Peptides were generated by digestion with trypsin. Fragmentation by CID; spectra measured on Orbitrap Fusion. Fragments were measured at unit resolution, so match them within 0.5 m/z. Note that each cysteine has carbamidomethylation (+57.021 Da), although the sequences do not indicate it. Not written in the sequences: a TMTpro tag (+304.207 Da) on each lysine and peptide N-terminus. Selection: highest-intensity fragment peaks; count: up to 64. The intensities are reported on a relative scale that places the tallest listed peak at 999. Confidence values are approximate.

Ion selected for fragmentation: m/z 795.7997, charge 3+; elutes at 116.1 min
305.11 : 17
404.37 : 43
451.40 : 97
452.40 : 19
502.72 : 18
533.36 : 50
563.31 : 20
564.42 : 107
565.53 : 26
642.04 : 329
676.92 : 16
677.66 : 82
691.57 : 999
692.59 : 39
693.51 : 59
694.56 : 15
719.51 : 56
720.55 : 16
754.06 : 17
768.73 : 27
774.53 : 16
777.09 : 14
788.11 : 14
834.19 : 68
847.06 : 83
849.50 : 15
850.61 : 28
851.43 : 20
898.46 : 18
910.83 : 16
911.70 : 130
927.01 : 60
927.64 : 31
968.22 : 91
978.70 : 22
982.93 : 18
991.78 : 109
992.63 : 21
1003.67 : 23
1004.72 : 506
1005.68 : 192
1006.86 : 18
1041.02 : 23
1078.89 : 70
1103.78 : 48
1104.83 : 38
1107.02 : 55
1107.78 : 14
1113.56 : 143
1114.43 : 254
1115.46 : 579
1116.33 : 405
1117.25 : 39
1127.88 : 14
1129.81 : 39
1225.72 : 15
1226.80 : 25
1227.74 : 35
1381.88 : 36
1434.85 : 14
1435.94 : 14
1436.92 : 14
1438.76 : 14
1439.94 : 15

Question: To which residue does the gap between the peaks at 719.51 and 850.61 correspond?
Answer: The interval measures 131.10 and matches methionine (M), residue mass 131.04.

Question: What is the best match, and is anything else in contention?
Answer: VEGEMKVPDVEIK
Est. probability: 0.99

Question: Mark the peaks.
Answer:
451.40 y1
564.42 y2
693.51 y3
1004.72 y6
1103.78 y7
768.73 y8^2
834.19 y9^2
927.01 y11^2
991.78 y12^2
404.37 b1
533.36 b2
719.51 b4
850.61 b5
642.04 b6^2
1381.88 b7
691.57 b7^2
847.06 b10^2
911.70 b11^2
968.22 b12^2
452.40 y1 isotope
565.53 y2 isotope
694.56 y3 isotope
720.55 b4 isotope
1005.68 y6 isotope
1104.83 y7 isotope